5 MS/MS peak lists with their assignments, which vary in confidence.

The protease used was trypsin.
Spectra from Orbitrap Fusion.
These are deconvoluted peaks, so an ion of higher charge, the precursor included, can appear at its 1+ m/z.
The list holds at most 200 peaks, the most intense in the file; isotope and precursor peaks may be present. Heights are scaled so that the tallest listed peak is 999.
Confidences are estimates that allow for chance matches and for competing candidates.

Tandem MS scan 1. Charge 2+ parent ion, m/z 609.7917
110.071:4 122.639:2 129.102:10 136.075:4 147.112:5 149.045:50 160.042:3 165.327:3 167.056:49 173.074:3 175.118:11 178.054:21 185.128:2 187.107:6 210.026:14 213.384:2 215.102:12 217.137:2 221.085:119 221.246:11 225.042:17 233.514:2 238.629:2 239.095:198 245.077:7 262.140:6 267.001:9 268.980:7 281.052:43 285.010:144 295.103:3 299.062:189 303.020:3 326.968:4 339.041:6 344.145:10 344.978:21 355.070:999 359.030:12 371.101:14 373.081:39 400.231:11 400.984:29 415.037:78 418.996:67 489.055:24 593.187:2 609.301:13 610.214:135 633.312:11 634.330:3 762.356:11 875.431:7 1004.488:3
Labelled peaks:
175.118	y1 +R
633.312	y5
762.356	y6 +E
875.431	y7 +I
1004.488	y8 +E
215.102	b2 +VD
344.145	b3 +E
187.107	a2
Top candidate: VDEIEAQQMR
Reliability: 0.90

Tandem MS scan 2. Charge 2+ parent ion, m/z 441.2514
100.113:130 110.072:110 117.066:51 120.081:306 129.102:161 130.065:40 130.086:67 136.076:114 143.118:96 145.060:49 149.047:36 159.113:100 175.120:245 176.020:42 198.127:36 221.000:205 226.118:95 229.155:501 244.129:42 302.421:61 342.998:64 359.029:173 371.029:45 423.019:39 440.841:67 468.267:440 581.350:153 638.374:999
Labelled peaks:
175.120	y1 +R
468.267	y4 +GHV
581.350	y5 +I
638.374	y6 +G
145.060	b2 +GS
244.129	b3 +V
226.118	b3-H2O
117.066	a2
110.072	immonium H
Top candidate: GSVGIGHVR
Reliability: 0.99

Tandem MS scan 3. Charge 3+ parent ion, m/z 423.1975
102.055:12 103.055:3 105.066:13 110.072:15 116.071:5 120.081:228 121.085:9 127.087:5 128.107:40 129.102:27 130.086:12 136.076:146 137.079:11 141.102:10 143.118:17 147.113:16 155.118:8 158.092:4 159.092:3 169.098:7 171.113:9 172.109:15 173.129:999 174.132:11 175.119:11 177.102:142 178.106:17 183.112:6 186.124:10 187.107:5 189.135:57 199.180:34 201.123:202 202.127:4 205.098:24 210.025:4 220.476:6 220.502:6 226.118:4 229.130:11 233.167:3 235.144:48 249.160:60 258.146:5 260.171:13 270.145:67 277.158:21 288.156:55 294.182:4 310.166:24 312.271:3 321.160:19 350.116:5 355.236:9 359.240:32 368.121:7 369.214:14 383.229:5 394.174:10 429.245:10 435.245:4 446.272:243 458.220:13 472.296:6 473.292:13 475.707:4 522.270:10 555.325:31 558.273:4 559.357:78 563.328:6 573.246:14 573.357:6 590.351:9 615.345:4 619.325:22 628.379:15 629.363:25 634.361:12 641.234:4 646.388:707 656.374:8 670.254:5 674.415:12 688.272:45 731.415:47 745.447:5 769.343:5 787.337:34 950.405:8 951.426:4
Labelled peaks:
147.113	y1 +K
321.160	y2 +C[+71.0371]
458.220	y3 +H
573.246	y4 +D
688.272	y5 +D
787.337	y6 +V
394.174	y6(2+)
950.405	y7 +Y
475.707	y7(2+)
205.098	b2 +GF
129.102	y1-H2O
130.086	y1-NH3
177.102	a2
110.072	immonium H
120.081	immonium F
136.076	immonium Y
121.085	immonium F 13C
137.079	immonium Y 13C
178.106	a2 13C
Top candidate: GFIYVDDHC[+71.0371]K
Reliability: 0.75

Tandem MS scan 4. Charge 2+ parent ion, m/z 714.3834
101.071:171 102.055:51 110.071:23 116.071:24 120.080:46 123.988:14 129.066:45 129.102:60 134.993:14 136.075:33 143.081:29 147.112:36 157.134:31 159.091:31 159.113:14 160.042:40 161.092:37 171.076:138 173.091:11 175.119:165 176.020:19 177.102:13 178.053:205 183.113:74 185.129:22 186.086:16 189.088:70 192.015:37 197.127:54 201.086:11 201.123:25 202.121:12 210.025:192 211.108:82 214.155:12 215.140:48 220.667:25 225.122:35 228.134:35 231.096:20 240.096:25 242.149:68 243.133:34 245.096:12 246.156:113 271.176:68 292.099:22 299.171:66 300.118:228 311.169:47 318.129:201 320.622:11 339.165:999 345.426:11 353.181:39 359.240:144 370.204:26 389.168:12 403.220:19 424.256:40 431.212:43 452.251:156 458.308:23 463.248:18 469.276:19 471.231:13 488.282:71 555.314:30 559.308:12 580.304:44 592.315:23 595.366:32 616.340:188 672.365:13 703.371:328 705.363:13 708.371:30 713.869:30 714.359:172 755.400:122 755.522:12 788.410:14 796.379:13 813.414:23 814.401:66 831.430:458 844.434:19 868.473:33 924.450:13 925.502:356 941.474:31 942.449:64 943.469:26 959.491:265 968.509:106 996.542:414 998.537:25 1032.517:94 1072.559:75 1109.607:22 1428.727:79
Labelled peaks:
175.119	y1 +R
246.156	y2 +A
359.240	y3 +L
458.308	y4 +V
595.366	y5 +H
755.400	y6 +C[+57.0215]
868.473	y7 +I
925.502	y8 +G
463.248	y8(2+)
996.542	y9 +A
555.314	y10(2+) +I
189.088	b2 +ST
318.129	b3 +E
431.212	b4 +I
171.076	b2-H2O
300.118	b3-H2O
161.092	a2
403.220	a4
705.363	p-NH3(2+)
242.149	internal-IAG
102.055	immonium E
110.071	immonium H
Top candidate: STEIAGIC[+57.0215]HVLAR isolated at M+1
Reliability: 0.90

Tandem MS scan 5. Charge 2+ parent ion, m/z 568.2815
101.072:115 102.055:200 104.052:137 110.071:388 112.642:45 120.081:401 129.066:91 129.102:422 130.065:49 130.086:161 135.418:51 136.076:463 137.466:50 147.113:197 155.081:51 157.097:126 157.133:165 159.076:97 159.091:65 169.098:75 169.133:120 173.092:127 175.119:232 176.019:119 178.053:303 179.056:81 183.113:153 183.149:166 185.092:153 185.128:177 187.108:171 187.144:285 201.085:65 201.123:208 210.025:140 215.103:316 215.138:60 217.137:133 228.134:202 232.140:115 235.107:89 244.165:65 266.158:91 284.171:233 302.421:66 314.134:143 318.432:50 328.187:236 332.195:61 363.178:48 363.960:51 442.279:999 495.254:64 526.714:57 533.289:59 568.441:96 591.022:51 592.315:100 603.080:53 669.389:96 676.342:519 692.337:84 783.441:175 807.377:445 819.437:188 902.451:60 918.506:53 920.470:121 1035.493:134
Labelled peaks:
147.113	y1 +K
284.171	y2 +H
676.342	y6
807.377	y7 +M
920.470	y8 +L
1035.493	y9 +D
215.103	b2 +VD
328.187	b3 +L
129.102	y1-H2O
130.086	y1-NH3
902.451	y8-H2O
187.108	a2
104.052	immonium M
110.071	immonium H
120.081	immonium F
Top candidate: VDLMSFSAHK isolated at M+1
Reliability: 0.90